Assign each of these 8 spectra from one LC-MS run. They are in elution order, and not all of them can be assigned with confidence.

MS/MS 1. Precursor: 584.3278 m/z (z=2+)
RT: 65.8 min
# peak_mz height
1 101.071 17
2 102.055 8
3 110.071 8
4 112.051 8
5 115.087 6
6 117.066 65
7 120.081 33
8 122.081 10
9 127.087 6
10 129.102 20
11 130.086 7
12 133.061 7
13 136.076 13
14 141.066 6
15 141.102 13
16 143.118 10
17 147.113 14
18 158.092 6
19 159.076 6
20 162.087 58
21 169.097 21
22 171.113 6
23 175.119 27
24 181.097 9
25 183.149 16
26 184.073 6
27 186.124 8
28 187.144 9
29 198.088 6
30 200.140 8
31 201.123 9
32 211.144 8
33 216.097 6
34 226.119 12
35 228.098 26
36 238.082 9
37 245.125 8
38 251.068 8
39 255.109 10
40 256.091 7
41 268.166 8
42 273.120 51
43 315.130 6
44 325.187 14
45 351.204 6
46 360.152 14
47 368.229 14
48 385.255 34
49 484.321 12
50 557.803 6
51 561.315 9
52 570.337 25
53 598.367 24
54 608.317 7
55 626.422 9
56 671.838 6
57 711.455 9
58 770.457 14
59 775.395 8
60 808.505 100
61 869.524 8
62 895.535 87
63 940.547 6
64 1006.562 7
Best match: [+57.0215]-SQSPINVPLR, 0.70
Fragment annotation: y(7) 808.505, y(8) 895.535, a(1) 117.066, b(2) 273.120, y(3) 385.255, y(1) 175.119, y(5) 598.367, imm(Q) 101.071, int(PI-CO) 183.149, b(3) 360.152, int(PIN) 325.187, y(3)-NH3 368.229, y(4) 484.321, b(2)-H2O 255.109, y(6) 711.455, a(2) 245.125, int(PI) 211.144, b(2)-NH3 256.091, y(9)-NH3 1006.562, int(QS-H2O) 198.088, int(QS) 216.097, y(1)-NH3 158.092

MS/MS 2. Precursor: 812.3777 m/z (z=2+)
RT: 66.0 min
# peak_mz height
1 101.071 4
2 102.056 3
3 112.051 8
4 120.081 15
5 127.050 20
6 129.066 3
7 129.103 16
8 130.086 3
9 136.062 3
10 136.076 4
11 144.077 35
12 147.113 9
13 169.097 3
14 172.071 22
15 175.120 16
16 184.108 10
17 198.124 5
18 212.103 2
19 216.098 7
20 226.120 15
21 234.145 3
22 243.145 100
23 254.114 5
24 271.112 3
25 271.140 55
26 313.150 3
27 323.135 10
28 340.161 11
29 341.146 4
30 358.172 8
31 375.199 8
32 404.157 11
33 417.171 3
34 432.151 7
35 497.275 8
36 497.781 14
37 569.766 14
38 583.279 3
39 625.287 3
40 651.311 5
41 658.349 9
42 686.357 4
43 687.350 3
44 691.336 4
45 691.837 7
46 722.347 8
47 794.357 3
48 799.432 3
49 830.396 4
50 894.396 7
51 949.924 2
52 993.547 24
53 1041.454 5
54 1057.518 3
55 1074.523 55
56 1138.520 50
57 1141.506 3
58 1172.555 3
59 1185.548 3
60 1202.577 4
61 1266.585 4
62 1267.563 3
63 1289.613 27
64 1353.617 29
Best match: [+57.0215]-NVSQPFGDM[+15.9949]TVAER, 0.85
Precursor error: +3.1 ppm
Bond coverage: 9 of 13
From protein: Uncharacterized protein (D9Q98_005113, A0A9D4TNN9)
Protein positions: 60-73
Fragment annotation: a(2) 243.145, b(2) 271.140, y(10)-CH4SO 1074.523, y(10) 1138.520, a(1) 144.077, y(12) 1353.617, y(12)-CH4SO 1289.613, b(1) 172.071, y(1) 175.120, imm(F) 120.081, int(QP) 226.120, y(10)++ 569.766, b(3)-H2O 340.161, y(6)-CH4SO 658.349, y(3) 375.199, b(3) 358.172, y(6) 722.347, y(8) 894.396, int(SQ) 216.098, b(2)-NH3 254.114, int(QP-CO) 198.124, y(9) 1041.454, b(3)-NH3 341.146, y(11)-CH4SO 1202.577, y(8)-CH4SO 830.396, imm(Q) 101.071, y(11) 1266.585, imm(E) 102.056, b(5) 583.279, int(SQP) 313.150, b(11)-CH4SO 1185.548, y(11)-NH3++ 625.287

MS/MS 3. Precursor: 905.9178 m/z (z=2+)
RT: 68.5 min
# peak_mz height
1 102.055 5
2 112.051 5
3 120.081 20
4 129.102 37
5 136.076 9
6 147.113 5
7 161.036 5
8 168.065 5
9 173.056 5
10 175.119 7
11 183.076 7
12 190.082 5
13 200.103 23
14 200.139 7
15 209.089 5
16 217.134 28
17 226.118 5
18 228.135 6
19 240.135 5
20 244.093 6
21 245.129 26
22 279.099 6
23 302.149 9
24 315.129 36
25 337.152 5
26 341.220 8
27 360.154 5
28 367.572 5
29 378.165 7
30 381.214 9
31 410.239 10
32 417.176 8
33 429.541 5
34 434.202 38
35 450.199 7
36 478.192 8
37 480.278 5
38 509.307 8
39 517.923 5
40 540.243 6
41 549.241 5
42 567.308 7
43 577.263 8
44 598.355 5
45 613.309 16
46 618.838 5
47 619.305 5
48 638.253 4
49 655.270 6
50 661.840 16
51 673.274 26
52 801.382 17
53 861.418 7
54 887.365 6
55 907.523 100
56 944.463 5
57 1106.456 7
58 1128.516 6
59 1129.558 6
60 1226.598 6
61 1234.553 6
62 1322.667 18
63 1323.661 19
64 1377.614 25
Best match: AQDYVKPGSNTTDPFGN, 0.99
Precursor error: +2.3 ppm
Bond coverage: 9 of 16
From protein: Chlorophyll a-b binding protein, chloroplastic (D9Q98_005970, A0A9D4TWM0)
Protein positions: 139-155
Termini: one end was not made by the enzyme
Fragment annotation: y(4) 434.202, b(3) 315.129, b(13) 1377.614, b(2) 200.103, imm(F) 120.081, int(PFG) 302.149, imm(Y) 136.076, b(4) 478.192, y(4)-NH3 417.176, b(5) 577.263, a(4) 450.199, int(DYV) 378.165, b(2)-NH3 183.076, y(11) 1106.456, y(12) 1234.553, y(3) 337.152, int(DPF) 360.154, y(5) 549.241, y(2)-NH3 173.056, y(2) 190.082

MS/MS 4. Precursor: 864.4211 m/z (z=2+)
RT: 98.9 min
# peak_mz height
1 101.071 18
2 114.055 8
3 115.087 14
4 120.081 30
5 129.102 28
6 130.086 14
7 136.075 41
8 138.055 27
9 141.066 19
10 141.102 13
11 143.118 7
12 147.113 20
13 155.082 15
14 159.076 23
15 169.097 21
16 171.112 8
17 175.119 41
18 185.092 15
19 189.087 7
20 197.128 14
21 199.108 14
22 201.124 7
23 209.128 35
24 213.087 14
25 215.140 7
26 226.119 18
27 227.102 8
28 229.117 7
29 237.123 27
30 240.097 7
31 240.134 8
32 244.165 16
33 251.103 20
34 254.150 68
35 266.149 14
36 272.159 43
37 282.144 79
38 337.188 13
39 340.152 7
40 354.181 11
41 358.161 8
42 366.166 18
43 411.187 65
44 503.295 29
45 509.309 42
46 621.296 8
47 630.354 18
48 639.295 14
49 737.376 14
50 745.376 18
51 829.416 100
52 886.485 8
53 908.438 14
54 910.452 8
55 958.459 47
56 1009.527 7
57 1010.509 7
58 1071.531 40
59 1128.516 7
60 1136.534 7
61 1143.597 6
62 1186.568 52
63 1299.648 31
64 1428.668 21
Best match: E[+57.0215]IEIDIEPNDTVQR, 0.35; alternatively [+57.0215]-EIEIDIEPNDTVQR, 0.15
Fragment annotation (first sequence): y(7) 829.416, b(2)-H2O 282.144, b(3)-H2O 411.187, y(10) 1186.568, y(8) 958.459, a(2) 272.159, y(1) 175.119, y(9) 1071.531, y(11) 1299.648, y(4) 503.295, a(1) 159.076, imm(Q) 101.071, int(EP-CO) 199.108, b(5)-H2O 639.295, int(EID) 358.161, int(EP) 227.102, int(TV) 201.124, int(EID-H2O) 340.152, int(ID) 229.117

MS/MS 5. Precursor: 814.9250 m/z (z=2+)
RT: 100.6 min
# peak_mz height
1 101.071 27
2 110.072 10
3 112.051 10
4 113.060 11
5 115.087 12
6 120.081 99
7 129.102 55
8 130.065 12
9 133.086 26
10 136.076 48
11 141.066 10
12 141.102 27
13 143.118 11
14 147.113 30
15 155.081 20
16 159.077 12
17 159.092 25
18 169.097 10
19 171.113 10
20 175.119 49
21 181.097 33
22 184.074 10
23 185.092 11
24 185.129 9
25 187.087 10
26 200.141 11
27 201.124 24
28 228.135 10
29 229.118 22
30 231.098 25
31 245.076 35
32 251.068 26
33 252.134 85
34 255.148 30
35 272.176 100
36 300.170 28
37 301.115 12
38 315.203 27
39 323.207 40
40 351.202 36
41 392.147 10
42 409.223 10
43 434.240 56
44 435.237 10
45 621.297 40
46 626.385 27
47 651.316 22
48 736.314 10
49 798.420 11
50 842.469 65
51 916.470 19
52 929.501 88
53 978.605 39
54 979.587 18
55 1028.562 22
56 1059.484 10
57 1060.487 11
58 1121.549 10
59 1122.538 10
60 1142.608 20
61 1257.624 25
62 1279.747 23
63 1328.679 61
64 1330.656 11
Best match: WIADNVSPEVAASLR with an M+1 precursor, 0.99
Bond coverage: 7 of 14
From protein: Triosephosphate isomerase (D9Q98_004561, A0A9D4TPX4)
Protein positions: 225-239
Fragment annotation: a(2) 272.176, y(9) 929.501, y(8) 842.469, y(13) 1328.679, y(1) 175.119, b(2) 300.170, imm(W) 159.092, y(12) 1257.624, y(10) 1028.562, y(11) 1142.608, int(ADN) 301.115

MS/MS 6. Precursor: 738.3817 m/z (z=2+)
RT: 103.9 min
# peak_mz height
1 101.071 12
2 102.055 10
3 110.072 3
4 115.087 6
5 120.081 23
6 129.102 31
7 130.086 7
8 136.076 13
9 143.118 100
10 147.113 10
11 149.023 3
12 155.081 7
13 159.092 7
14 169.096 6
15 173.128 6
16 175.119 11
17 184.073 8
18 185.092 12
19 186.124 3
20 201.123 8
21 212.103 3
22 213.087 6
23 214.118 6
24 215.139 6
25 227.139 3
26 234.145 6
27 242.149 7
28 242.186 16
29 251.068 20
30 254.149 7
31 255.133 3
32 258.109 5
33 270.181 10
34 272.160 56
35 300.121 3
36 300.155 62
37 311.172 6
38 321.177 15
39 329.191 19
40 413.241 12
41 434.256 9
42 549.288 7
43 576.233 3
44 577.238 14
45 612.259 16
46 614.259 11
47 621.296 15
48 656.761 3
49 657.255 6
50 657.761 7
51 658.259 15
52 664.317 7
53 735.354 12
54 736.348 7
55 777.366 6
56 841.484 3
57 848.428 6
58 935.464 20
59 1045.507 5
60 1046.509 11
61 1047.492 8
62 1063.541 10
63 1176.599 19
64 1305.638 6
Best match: [+57.0215]-LEIQSIADDISSK, 0.75; alternatively LE[+57.0215]IQSIADDISSK, 0.10
From protein: Cytochrome b6 (petB, P56321)
Protein positions: 12-24
Fragment annotation (first sequence): a(1) 143.118, b(2) 300.155, a(2) 272.160, y(1)-H2O 129.102, y(9) 935.464, y(11) 1176.599, y(3) 321.177, imm(Q) 101.071, y(7) 735.354, b(3) 413.241, y(10)-NH3 1046.509, y(10) 1063.541, y(1) 147.113, imm(E) 102.055, y(4) 434.256, int(SI) 201.123, int(IQ) 242.149, y(5) 549.288, y(1)-NH3 130.086, y(6) 664.317, y(12) 1305.638, int(SI-CO) 173.128, y(2) 234.145, y(8) 848.428, y(10)-H2O 1045.507

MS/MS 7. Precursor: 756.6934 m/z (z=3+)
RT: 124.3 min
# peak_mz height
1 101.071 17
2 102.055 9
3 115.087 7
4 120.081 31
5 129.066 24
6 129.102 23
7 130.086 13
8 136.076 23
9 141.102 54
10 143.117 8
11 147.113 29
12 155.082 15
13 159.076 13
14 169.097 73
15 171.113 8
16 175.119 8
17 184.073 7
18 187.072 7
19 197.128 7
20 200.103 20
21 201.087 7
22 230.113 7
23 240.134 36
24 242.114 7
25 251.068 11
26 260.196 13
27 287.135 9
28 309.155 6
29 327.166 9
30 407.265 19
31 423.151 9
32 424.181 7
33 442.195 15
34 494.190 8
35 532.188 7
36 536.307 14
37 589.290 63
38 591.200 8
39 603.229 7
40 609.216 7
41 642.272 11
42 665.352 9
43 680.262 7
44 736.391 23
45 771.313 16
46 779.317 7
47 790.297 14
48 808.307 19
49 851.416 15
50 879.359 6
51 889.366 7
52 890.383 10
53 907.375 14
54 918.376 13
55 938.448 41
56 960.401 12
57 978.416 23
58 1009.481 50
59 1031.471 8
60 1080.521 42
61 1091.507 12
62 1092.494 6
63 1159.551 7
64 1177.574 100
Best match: GAASGYDN[+0.9840]AVALPAASDAEEFLK, 0.95
Precursor error: -0.4 ppm
Bond coverage: 17 of 22
From protein: 33kDa oxygen evolving protein of photosystem II (D9Q98_002581, A0A9D4TTL9)
Protein positions: 215-237
Fragment annotation: y(11) 1177.574, int(PA) 169.097, y(11)++ 589.290, int(PA-CO) 141.102, y(9) 1009.481, y(10) 1080.521, y(8) 938.448, int(PAA) 240.134, imm(F) 120.081, y(1) 147.113, b(2) 129.066, y(6) 736.391, b(11) 978.416, y(1)-H2O 129.102, imm(Y) 136.076, b(3) 200.103, b(9) 808.307, y(3) 407.265, a(2) 101.071, int(PAASD) 442.195, y(7) 851.416, y(4) 536.307, b(9)-H2O 790.297, b(10) 907.375, int(AS) 159.076, y(1)-NH3 130.086, y(2) 260.196, b(11)-H2O 960.401, b(12) 1091.507, int(PAAS) 327.166, int(SGYD) 423.151, y(5) 665.352, imm(E) 102.055, b(4) 287.135, int(AV-CO) 143.117, int(AV) 171.113, int(AE) 201.087, b(10)-H2O 889.366, int(N[+0.9840]A) 187.072, int(AAS) 230.113

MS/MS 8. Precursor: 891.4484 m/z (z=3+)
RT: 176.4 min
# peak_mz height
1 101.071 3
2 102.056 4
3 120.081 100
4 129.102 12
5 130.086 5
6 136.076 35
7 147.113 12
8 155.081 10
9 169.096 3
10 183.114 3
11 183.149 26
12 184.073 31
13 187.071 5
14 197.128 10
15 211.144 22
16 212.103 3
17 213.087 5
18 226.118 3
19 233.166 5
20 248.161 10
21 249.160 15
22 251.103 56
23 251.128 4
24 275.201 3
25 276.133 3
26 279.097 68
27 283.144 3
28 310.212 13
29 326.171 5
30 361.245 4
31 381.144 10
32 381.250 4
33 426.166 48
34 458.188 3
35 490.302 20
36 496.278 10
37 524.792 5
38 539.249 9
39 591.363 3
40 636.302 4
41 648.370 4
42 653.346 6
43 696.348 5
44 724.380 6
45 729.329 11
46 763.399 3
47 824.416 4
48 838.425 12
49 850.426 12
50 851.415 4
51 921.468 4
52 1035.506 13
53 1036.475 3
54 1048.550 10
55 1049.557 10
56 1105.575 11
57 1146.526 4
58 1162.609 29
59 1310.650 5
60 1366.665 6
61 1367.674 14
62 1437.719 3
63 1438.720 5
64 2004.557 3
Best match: DYFLPIVADAEAGFGGPLNAYELTK with an M+1 precursor, 0.99
Bond coverage: 14 of 24
From protein: isocitrate lyase (D9Q98_005380, A0A9D4TLZ2)
Protein positions: 462-486
Fragment annotation: imm(F) 120.081, b(2) 279.097, a(2) 251.103, b(3) 426.166, imm(Y) 136.076, y(11) 1162.609, int(LP-CO) 183.149, int(LP) 211.144, int(PIV) 310.212, y(1) 147.113, y(7) 838.425, y(1)-H2O 129.102, b(10) 1105.575, int(GP) 155.081, y(9) isotope 1049.557, y(2) 248.161, y(9) 1048.550, int(PIVAD) 496.278, b(4) 539.249, y(5) 653.346, y(6) 724.380, y(1)-NH3 130.086, y(14) isotope 1438.720, y(9)++ 524.792, int(AD) 187.071, y(3) 361.245, int(PIVA) 381.250, imm(E) 102.056, b(5) 636.302, int(AGF) 276.133, y(14) 1437.719, int(GGP) 212.103

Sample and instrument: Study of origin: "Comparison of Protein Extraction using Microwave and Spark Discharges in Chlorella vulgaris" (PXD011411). The sample was sourced from Chlorella vulgaris. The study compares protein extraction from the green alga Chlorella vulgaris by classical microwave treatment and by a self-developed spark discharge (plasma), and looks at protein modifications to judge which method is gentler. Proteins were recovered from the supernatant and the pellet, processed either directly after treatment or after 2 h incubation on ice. Conditions of this sample: material: whole cells; treatment: spark discharge; extract: pellet; time: directly processed. Protein digestion was performed with trypsin. MS2 spectra: HCD, acquired on Q Exactive.